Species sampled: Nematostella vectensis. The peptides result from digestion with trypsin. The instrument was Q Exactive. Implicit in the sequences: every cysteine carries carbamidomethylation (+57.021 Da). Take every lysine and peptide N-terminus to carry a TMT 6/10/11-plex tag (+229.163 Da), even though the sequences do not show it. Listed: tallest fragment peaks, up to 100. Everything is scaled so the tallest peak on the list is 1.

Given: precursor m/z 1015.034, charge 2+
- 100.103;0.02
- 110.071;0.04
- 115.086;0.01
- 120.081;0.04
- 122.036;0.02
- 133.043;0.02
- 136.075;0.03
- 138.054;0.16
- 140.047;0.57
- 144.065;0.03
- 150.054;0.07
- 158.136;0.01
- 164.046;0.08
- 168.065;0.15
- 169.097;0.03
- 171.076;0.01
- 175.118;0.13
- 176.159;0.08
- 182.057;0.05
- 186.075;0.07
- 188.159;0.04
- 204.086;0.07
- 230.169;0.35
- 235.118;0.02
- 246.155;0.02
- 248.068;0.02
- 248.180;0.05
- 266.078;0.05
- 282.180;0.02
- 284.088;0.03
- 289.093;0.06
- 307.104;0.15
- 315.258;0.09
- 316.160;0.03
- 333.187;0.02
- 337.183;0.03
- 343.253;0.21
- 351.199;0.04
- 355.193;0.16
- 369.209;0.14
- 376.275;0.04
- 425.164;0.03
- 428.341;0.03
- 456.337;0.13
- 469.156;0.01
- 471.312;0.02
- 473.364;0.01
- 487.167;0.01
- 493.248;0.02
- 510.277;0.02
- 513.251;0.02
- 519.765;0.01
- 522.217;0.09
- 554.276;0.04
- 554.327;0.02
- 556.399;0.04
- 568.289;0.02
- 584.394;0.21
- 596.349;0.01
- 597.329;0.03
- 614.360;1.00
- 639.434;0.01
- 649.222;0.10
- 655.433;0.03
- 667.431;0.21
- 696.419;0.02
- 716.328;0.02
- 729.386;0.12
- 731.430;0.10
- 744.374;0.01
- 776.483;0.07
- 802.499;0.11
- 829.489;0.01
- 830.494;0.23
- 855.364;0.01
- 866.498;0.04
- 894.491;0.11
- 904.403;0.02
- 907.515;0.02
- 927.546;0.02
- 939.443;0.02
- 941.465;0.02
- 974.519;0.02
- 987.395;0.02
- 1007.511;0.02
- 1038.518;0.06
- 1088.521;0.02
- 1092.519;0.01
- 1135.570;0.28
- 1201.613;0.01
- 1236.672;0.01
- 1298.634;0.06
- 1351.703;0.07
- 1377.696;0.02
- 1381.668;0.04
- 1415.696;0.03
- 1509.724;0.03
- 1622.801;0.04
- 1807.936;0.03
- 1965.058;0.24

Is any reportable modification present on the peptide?
Yes. Modification list: oxidation on M4.

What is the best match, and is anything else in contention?
LLQM[Oxidation]YPPPDDPAISAR
Estimated confidence: 0.99

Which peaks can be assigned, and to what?
175.118	y1
246.155	y2
333.187	y3
614.360	y6
729.386	y7
941.465	y9
1038.518	y10
519.765	y10^2
1135.570	y11
568.289	y11^2
1298.634	y12
343.253	b1
456.337	b2
584.394	b3
731.430	b4
894.491	b5
1415.696	b10
316.160	y3-NH3
596.349	y6-H2O
597.329	y6-NH3
1381.668	y13-CH4SO
1509.724	y14-CH4SO
1622.801	y15-CH4SO
667.431	b4-CH4SO
830.494	b5-CH4SO
927.546	b6-CH4SO
974.519	b6-NH3
1236.672	b9-CH4SO
1351.703	b10-CH4SO
315.258	a1
428.341	a2
556.399	a3
866.498	a5
282.180	int(PAI)
369.209	int(PAIS)
425.164	int(PPDD)
522.217	int(PPPDD)
136.075	immonium Y
230.169	intact tag

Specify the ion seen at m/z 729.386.
m/z 729.386: y7, the last 7 residues (DPAISAR), charge 1+.

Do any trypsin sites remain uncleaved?
None present.

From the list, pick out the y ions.
y1, y2, y3, y6, y7, y9, y10, y11 and y12.